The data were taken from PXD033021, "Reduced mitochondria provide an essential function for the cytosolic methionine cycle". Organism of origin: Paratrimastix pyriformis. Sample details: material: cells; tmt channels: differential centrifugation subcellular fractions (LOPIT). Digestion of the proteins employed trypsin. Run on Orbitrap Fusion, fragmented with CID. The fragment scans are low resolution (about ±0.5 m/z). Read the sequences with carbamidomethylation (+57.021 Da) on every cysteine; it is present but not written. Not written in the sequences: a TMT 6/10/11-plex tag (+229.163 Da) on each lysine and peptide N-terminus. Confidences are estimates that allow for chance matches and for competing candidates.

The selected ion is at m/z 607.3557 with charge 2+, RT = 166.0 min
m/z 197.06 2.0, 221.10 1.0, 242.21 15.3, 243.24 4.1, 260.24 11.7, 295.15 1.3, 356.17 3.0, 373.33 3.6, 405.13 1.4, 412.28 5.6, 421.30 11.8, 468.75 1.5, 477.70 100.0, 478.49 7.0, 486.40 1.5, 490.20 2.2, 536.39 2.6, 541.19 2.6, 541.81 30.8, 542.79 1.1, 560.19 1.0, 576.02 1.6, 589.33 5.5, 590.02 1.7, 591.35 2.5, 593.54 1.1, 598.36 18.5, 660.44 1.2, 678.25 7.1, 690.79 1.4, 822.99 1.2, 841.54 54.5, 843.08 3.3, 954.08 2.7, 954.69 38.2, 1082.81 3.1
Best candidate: LFTSYLQL
Posterior probability: 99%
Alternative assignments: nothing close
Elemental formula: C56[13C]4H93N10[15N]O15; Monoisotopic mass: 1212.6957 Da; Precursor error: +0.9 ppm; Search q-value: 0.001; Species: Paratrimastix pyriformis
Peak labels:
| m/z | ion |
|---|---|
| 242.21 | y2-H2O |
| 260.24 | y2 |
| 356.17 | y3-NH3 |
| 373.33 | y3 |
| 490.20 | b2 |
| 536.39 | y4 |
| 591.35 | b3 |
| 598.36 | prec-H2O++ |
| 678.25 | b4 |
| 841.54 | b5 |
| 954.69 | b6 |
| 1082.81 | b7 |